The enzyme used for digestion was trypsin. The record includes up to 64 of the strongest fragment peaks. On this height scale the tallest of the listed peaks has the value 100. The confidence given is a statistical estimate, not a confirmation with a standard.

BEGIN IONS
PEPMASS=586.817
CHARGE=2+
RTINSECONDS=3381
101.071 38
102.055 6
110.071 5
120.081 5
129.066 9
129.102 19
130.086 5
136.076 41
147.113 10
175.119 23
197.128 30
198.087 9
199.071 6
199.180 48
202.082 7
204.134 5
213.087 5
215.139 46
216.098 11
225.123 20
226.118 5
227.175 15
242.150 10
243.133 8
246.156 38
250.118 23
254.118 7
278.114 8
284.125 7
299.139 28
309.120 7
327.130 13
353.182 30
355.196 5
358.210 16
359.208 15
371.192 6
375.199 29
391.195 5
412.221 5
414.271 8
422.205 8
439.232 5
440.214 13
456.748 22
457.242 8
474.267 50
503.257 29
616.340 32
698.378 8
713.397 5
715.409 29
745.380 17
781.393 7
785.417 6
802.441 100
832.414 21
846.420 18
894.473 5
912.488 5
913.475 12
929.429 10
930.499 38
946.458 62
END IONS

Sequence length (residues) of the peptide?
11 residues.

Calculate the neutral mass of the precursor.
Using (m/z − 1.00728) × 2, the mass is 1171.619 Da.

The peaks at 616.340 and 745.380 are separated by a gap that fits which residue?
A residue mass of 129.043, that of glutamate (E), matches the observed gap of 129.040.

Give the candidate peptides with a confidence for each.
1. LINSELGSPSR (prob. 99%)

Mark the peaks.
  102.055 imm(E)
  175.119 y1
  199.180 a2
  227.175 b2
  355.196 internal LGSP
  503.257 y5
  616.340 y6
  745.380 y7
  832.414 y8
  929.429 y9-NH3
  946.458 y9
Probable co-eluting peptide: ELQSQIVEAR (2+), giving b2 243.133, y2 246.156, b3 371.192, y3 375.199, y4 474.267, y6 715.409, y7 802.441, y8 930.499